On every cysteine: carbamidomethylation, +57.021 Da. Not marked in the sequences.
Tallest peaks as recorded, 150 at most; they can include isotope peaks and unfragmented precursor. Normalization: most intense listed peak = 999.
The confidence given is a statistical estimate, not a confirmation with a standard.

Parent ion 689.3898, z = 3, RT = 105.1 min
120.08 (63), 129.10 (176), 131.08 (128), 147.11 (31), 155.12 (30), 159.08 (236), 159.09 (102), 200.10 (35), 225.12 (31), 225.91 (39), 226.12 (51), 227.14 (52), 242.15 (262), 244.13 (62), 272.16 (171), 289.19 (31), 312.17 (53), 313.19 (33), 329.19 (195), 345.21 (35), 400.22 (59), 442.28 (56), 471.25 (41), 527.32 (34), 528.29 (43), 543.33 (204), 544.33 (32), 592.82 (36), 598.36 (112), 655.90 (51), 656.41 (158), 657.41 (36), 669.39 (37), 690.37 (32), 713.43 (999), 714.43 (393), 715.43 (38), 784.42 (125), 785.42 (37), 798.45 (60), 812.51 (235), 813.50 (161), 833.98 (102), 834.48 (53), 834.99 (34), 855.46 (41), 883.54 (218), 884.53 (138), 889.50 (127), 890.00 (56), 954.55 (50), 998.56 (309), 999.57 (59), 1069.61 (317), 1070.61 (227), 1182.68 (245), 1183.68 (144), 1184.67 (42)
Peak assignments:
329.19	y3+ +GPR
442.28	y4+ +L
543.33	y5+ +T
656.41	y6+ +L
713.43	y7+ +G
812.51	y8+ +V
883.54	y9+ +A
998.56	y10+ +D
1069.61	y11+ +A
1182.68	y12+ +L
655.90	y13++ +K
798.45	y16++ +GID
833.98	y17++ +A
954.55	y19++ +LQ
159.08	b2+ +SA
272.16	b3+ +L
400.22	b4+ +Q
471.25	b5+ +A
528.29	b6+ +G
312.17	y3-NH3+
889.50	b19-NH3++
131.08	a2+
200.10	internal-QA
242.15	internal-LQ
244.13	internal-DK
313.19	internal-ALQ
544.33	y5+ isotope
657.41	y6+ isotope
714.43	y7+ isotope
715.43	y7+ 2nd isotope
834.48	y17++ isotope
834.99	y17++ 2nd isotope
890.00	b19-NH3++ isotope
999.57	y10+ isotope
1070.61	y11+ isotope
Peptide candidates:
* SALQAGIDKLADAVGLTLGPR, probability 0.99
PTMs: none; Theoretical neutral mass: 2065.1532 Da; Error: -2.7 ppm; Bond coverage: 16 of 20; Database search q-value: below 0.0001; Source protein: RuBisCO large subunit-binding protein subunit alpha, chloroplastic (LOC101266598, A0A3Q7J0I3); Protein positions: 61-81; Organism: Solanum lycopersicum

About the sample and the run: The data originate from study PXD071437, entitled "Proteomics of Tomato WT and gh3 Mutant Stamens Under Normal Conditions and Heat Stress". Taxonomy: Solanum lycopersicum. Peptides were generated by digestion with trypsin. Instrument: Q Exactive.